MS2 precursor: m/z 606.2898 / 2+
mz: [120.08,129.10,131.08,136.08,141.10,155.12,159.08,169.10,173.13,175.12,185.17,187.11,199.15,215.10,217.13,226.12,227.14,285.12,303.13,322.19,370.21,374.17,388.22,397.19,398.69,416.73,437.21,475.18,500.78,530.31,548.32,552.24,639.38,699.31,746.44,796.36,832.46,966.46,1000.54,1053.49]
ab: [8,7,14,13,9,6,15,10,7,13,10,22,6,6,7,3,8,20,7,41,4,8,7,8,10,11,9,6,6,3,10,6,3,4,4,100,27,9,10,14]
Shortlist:
  SASGLPFDDFR (firm, 99%)
Modified residues: none; Intensity explained: 56%; Taxon: Brucella abortus; Observed mass: 1210.565 Da
Fragment assignments:
m/z 120.08: Imm-F
m/z 131.08: a2
m/z 159.08: b2
m/z 175.12: y1
m/z 285.12: b4-18
m/z 303.13: b4
m/z 322.19: y2
m/z 398.69: y6^2
m/z 437.21: y3
m/z 475.18: internal-PFDD
m/z 552.24: y4
m/z 699.31: y5
m/z 796.36: y6
m/z 966.46: y8
m/z 1053.49: y9

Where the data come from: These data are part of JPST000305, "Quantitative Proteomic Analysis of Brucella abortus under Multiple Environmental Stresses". Species of origin: Brucella abortus. The sample: strain: 104-M; material: cells. The peptides come from proteins digested with trypsin. What were the spectra measured on? Q Exactive.